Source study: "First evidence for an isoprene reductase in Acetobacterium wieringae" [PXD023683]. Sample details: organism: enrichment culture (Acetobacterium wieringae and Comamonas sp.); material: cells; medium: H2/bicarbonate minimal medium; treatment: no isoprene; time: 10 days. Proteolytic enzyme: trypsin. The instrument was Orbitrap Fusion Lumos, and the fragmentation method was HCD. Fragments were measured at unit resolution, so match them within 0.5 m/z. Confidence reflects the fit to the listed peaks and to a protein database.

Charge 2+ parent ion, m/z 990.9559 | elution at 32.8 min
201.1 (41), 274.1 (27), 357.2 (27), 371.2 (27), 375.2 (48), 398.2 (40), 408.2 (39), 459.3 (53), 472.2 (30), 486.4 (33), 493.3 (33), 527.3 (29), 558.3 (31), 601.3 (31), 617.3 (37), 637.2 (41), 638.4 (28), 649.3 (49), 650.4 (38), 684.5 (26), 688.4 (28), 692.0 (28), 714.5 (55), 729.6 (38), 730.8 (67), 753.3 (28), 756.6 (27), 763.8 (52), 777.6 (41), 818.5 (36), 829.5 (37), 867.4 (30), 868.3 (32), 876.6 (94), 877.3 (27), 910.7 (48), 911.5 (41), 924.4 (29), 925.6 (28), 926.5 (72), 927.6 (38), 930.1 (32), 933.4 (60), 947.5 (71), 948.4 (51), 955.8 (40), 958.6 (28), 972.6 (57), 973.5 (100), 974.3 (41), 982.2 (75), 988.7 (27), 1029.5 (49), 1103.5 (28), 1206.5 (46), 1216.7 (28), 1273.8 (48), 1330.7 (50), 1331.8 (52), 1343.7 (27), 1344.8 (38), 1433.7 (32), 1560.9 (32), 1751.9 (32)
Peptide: ESGFSEADEAEDGVVALQK - 0.99
Formula: C83H129N21O35 | Explained intensity: 24% | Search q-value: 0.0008
Ion assignments: 982.2 (parent-H2O++) | 926.5 (y18++) | 714.5 (y7) | 459.3 (y4) | 1029.5 (y10) | 1273.8 (y12) | 637.2 (b6) | 1344.8 (y13) | 829.5 (y8) | 1560.9 (y15) | 558.3 (y5) | 924.4 (a9) | 958.6 (y9) | 371.2 (y3-NH3) | 274.1 (b3)